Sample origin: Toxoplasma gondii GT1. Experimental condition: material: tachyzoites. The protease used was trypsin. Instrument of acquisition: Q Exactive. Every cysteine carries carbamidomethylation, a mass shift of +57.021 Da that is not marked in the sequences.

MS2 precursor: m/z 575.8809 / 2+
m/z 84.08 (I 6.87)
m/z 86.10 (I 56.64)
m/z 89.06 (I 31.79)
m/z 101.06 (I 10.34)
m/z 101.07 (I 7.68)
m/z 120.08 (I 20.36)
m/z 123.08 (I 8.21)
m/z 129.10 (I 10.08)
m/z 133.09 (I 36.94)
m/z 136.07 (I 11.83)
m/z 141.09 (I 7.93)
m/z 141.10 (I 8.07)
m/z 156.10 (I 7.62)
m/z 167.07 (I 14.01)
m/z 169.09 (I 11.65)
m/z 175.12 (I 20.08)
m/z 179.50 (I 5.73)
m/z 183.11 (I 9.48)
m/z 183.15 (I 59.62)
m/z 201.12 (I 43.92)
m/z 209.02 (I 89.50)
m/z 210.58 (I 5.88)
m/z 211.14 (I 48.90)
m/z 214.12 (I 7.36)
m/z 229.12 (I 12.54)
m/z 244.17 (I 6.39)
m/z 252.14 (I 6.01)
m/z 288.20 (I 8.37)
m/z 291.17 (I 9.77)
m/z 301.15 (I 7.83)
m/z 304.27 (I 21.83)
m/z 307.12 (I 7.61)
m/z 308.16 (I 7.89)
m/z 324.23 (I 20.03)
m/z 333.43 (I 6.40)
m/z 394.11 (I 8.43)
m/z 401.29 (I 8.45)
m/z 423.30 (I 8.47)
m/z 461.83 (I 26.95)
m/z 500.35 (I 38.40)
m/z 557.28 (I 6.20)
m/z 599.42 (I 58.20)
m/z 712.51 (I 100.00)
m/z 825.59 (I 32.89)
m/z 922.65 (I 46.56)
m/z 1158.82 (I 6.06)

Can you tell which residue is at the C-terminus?
R, that is, arginine.

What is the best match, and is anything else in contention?
EVPLLVVLLR (almost certain, 99%)

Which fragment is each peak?
immonium L/I (86.10), y(1) (175.12), int. PL-CO (183.15), a(2) (201.12), int. PL (211.14), b(2) (229.12), y(2) (288.20), b(3)-H2O (308.16), int. PLL (324.23), y(3) (401.29), int. VPLL (423.30), y(8)++ (461.83), y(4) (500.35), y(5) (599.42), y(6) (712.51), y(7) (825.59), y(8) (922.65)

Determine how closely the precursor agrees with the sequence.
m/z (calc) = 575.8815; error = -1.1 ppm.

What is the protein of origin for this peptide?
Uncharacterized protein (TGGT1_287480, S7W3T8), residues 807 to 816.

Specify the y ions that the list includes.
y1, y2, y3, y4, y5, y6, y7 and y8.

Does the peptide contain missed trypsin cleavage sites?
No, none.